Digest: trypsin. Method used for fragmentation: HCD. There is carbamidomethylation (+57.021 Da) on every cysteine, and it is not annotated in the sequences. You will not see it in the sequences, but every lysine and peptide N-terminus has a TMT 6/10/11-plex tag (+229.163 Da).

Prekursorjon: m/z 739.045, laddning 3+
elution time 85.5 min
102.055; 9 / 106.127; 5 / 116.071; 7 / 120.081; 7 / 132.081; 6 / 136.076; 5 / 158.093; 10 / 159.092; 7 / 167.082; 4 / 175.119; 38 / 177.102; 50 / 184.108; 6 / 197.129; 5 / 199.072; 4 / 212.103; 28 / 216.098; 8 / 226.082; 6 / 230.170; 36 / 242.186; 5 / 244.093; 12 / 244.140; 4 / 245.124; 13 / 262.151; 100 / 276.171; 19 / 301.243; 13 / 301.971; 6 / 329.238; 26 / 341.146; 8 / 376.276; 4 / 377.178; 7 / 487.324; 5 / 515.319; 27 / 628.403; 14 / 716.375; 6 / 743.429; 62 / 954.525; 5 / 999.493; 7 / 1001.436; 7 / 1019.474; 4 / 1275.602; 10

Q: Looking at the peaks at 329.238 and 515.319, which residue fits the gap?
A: A gap of 186.081 fits tryptophan (W), residue mass 186.079.

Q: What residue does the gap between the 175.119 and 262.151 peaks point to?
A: The match is serine (S): gap 87.032, residue mass 87.032.

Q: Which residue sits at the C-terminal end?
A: Arginine, i.e. R.

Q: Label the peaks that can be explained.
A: y1 +R 175.119, y2 +S 262.151, y3 +N(+0.98) 377.178, y9 1019.474, b1 +V 329.238, b2 +W 515.319, b3 +L 628.403, b4 +D 743.429, b6 +PN 954.525, y1-NH3 158.093, y2-H2O 244.140, y2-NH3 245.124, a1 301.243, a2 487.324, internal-PN-CO 184.108, internal-PN 212.103, internal-NT 216.098, internal-NE-H2O 226.082, internal-NE 244.093, internal-PNE 341.146, Imm-E 102.055, Imm-W 159.092, tag ion 230.170

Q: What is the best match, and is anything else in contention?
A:
  VWLDPNEINEIANTN(+0.98)SR - secure

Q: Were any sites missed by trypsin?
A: No.

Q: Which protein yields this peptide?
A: Large ribosomal subunit protein eL19 (RpL19, P36241), residues 22 to 38.

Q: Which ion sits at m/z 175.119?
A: m/z 175.119 is assigned as y1, that is, the last residue (R), charge 1+.